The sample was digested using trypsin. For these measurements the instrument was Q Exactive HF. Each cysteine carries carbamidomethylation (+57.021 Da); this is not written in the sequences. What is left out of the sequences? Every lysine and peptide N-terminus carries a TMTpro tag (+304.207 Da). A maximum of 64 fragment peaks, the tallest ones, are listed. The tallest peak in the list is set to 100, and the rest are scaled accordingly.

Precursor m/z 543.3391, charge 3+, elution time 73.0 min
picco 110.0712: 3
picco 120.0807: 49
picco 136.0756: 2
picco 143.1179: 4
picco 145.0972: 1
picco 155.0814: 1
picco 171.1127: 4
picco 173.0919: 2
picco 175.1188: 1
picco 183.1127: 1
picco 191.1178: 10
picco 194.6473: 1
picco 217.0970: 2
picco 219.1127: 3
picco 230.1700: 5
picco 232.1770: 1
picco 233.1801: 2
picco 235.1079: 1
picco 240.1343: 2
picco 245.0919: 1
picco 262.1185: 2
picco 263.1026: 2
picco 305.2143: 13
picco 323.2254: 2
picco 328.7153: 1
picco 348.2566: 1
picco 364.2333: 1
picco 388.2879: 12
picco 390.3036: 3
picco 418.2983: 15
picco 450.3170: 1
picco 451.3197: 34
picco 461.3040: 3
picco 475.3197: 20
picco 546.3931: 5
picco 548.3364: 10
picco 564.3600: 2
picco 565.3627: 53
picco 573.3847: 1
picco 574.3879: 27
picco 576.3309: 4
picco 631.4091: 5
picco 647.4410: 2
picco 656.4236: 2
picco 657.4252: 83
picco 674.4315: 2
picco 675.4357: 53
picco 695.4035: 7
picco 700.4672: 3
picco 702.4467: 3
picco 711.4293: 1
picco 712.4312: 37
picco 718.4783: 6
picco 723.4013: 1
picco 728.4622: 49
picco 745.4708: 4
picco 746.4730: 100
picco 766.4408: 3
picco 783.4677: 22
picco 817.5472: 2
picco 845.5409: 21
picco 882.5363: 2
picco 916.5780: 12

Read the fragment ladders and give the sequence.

Neutral mass 1626.995 Da (precursor m/z 543.3391, 3+).

From a start of water plus a proton (19.018), the y ions read from the C-terminal end:
y1 451.3197: +432.3019 = K(+304.21)
y2 565.3627: +114.0430 = N
y3 712.4312: +147.0685 = F
y4 783.4677: +71.0365 = A
y5 882.5363: +99.0686 = V
Spacing between the final y ion and MH+: 745.47 = an open gap

b series from the N-terminal end, starting value H+ (1.007):
b1 418.2983: +417.2910 = L/I with the terminal +304.21
b2 475.3197: +57.0214 = G
b3 574.3879: +99.0682 = V
b4 675.4357: +101.0478 = T
b5 746.4730: +71.0373 = A
b6 845.5409: +99.0679 = V
b7 916.5780: +71.0371 = A
Gap from the last b ion to MH+ - H2O: 693.41 = an open gap

The match is IGVTAVAFNK (calculated mass 1626.995 Da). Caveat: nothing in these steps tells L from I.

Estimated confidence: 0.99
What each peak is: {"imm. F": 120.0807, "internal AV-CO": 143.1179, "internal TA-CO": 145.0972, "internal TA-H2O": 155.0814, "internal AV": 171.1127, "internal TA": 173.0919, "internal AF-CO": 191.1178, "internal AF": 219.1127, "internal FN": 262.1185, "intact tag": 305.2143, "a1": 390.3036, "b1": 418.2983, "y1": 451.3197, "b2": 475.3197, "a3": 546.3931, "y2-NH3": 548.3364, "y2": 565.3627, "b3": 574.3879, "a4": 647.4410, "b4-H2O": 657.4252, "b4": 675.4357, "y3-NH3": 695.4035, "y3": 712.4312, "a5": 718.4783, "b5-H2O": 728.4622, "b5": 746.4730, "y4-NH3": 766.4408, "y4": 783.4677, "a6": 817.5472, "b6": 845.5409, "y5": 882.5363, "b7": 916.5780}